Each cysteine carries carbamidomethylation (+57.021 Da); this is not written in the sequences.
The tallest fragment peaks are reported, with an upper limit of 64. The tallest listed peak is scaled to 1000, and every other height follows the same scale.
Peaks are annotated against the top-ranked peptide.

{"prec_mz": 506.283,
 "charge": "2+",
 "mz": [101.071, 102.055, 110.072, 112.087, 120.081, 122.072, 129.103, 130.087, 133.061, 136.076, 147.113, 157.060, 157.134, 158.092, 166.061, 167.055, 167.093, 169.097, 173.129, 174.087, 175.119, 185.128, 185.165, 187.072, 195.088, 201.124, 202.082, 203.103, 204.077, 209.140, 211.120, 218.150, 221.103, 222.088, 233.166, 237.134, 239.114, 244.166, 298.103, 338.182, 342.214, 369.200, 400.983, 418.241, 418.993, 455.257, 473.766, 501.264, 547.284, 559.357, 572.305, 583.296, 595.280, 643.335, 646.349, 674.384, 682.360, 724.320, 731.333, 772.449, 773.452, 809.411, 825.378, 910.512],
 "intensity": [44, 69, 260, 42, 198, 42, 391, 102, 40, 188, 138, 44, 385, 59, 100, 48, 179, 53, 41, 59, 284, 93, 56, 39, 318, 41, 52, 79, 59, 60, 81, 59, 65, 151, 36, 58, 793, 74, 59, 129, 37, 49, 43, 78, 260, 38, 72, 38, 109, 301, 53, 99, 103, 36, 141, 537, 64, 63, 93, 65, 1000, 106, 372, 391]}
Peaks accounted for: 175.119 -> y1 +R, 559.357 -> y5, 674.384 -> y6 +D, 773.452 -> y7 +V, 910.512 -> y8 +H, 239.114 -> b2 +TH, 338.182 -> b3 +V, 158.092 -> y1-NH3, 342.214 -> y3-NH3, 221.103 -> b2-H2O, 211.120 -> a2, 157.134 -> internal LA-CO, 173.129 -> internal TV-CO, 185.128 -> internal LA, 201.124 -> internal TV, 209.140 -> internal HV-CO, 237.134 -> internal HV, 110.072 -> Imm-H, 112.087 -> Imm-R-NH3
ID: THVDTVLAR
Match confidence: 0.99
Formula: C43H74N14O14 | Theoretical neutral mass: 1010.5509 Da | Share of listed intensity explained: 51% | Bond coverage: 5 of 8 | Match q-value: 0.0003 | From protein: Intraflagellar transport protein 80 (Tb10.61.1560, Q388A9) | Location: 722-730 | Protein's organism: Trypanosoma brucei | Residues the ladder does not order: T5-A8

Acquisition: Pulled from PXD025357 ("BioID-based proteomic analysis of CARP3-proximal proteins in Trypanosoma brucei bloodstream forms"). Species of origin: Trypanosoma brucei. The sample: material: cells; time: bloodstream form. For digestion, trypsin was used. The instrument was Q Exactive. Fragments with a clear isotope pattern were recalculated as singly charged ions.